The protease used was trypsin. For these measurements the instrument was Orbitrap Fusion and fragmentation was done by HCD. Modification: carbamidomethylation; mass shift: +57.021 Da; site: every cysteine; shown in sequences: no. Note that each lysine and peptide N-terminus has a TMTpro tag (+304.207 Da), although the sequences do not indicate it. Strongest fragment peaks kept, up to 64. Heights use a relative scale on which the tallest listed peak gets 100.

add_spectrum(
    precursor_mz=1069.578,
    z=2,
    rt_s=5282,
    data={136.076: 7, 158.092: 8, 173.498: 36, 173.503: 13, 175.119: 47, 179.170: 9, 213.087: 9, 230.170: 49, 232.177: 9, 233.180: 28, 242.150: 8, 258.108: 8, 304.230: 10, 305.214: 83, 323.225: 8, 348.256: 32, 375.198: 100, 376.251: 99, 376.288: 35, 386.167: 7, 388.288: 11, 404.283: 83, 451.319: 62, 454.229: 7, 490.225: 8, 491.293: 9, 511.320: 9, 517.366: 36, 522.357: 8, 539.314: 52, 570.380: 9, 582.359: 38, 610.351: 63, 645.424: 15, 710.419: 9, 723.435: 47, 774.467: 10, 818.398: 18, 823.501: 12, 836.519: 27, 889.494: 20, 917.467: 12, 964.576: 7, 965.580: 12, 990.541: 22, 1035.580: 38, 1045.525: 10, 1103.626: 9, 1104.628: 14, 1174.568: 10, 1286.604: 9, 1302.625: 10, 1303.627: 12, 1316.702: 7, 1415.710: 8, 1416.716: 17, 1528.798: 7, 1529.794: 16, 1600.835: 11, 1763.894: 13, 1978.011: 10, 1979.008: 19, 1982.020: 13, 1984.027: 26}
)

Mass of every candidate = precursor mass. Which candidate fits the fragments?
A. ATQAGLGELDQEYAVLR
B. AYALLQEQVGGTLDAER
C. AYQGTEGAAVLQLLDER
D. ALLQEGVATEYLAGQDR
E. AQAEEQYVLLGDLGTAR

B, peptide AYALLQEQVGGTLDAER.

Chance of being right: 0.99
Matched peaks:
175.119	y1
375.198	y3
490.225	y4
818.398	y8
917.467	y9
1045.525	y10
1174.568	y11
1302.625	y12
1415.710	y13
1528.798	y14
376.251	b1
539.314	b2
610.351	b3
723.435	b4
836.519	b5
964.576	b6
158.092	y1-NH3
348.256	a1
511.320	a2
582.359	a3
242.150	int LQ
258.108	int QE
386.167	int QEQ
136.076	imm Y
305.214	cleaved tag
1303.627	y12 isotope
Likely interfering peptide: VLQEDTLPDLQMK, 2+, precursor 1069.60. Ions: y1 451.319, b2 517.366, b3 645.424, y3 710.419, b4 774.467, y4 823.501, b5 889.494, b6 990.541, y6 1035.580, b7 1103.626